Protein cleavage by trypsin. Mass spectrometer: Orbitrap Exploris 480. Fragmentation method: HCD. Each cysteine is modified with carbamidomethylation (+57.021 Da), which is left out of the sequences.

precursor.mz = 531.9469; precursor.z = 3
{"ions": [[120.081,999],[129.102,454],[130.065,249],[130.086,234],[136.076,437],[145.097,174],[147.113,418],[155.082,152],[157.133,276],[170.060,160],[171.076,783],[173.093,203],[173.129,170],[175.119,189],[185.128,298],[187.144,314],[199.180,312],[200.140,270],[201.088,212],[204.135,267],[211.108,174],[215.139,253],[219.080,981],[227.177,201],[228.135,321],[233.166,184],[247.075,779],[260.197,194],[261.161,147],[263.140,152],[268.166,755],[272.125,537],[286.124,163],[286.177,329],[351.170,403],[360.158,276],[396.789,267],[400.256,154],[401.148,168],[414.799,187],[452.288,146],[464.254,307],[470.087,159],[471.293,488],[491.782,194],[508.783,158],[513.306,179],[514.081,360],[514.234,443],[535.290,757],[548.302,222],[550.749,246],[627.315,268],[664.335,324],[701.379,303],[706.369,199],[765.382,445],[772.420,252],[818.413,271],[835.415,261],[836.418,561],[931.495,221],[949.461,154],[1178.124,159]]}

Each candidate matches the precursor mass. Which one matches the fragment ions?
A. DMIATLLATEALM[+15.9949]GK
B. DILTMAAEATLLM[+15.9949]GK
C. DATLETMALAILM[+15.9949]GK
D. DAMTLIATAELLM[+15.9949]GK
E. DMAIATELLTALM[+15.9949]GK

Select A (DMIATLLATEALM[+15.9949]GK).

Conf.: near certain, 99%
Peak labels: 129.102 -> y1-H2O+ | 130.086 -> y1-NH3+ | 147.113 -> y1+ | 204.135 -> y2+ | 219.080 -> a2+ | 247.075 -> b2+ | 268.166 -> int. IAT-H2O | 286.177 -> int. IAT | 351.170 -> y3+ | 360.158 -> b3+ | 400.256 -> y4-CH4SO+ | 464.254 -> y4+ | 471.293 -> y5-CH4SO+ | 514.234 -> b5-H2O+ | 535.290 -> y5+ | 627.315 -> b6-H2O+ | 664.335 -> y6+ | 701.379 -> y7-CH4SO+ | 765.382 -> y7+ | 772.420 -> y8-CH4SO+ | 818.413 -> y8-H2O+ | 836.418 -> y8+ | 931.495 -> y9-H2O+